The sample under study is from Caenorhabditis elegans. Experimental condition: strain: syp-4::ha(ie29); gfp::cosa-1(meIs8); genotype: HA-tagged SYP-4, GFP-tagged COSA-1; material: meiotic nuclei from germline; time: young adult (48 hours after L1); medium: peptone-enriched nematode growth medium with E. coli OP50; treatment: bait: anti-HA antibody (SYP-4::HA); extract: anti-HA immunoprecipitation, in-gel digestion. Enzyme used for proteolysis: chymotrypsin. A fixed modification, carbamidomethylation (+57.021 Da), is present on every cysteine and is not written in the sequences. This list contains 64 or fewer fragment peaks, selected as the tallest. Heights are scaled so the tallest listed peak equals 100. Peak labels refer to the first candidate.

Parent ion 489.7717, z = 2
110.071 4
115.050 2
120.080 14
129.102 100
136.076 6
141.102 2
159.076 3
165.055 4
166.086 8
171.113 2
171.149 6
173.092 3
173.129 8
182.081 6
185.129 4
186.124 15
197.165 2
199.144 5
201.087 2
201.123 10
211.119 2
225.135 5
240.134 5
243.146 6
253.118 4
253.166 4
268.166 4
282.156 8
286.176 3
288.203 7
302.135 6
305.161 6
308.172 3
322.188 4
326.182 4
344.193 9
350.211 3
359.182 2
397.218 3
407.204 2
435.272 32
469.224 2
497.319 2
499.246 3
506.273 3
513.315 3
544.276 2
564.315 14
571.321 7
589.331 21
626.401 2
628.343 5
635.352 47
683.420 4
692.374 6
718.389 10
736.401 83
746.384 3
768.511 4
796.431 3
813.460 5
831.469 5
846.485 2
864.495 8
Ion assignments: b2 at 115.050 | imm(F) at 120.080 | y1 at 166.086 | int. TA at 173.092 | int. GK at 186.124 | int. AE at 201.087 | b3-H2O at 225.135 | b3 at 243.146 | int. TAE at 302.135 | y2-NH3 at 305.161 | y2 at 322.188 | b4-H2O at 326.182 | b4 at 344.193 | b5-H2O at 397.218 | y3 at 435.272 | b6 at 544.276 | y4 at 564.315 | y5 at 635.352 | y6-H2O at 718.389 | y6 at 736.401 | b8-NH3 at 796.431 | b8 at 813.460 | y7-H2O at 846.485 | y7 at 864.495
Candidate sequences:
- GGKTAEIRF	firm, 99%
Molecular formula: C43H71N13O13
Error: -0.6 ppm
Share of listed intensity explained: 51%
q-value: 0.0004
Protein's organism: Caenorhabditis elegans
Observed mass: 977.529 Da
Termini: one end was not made by the enzyme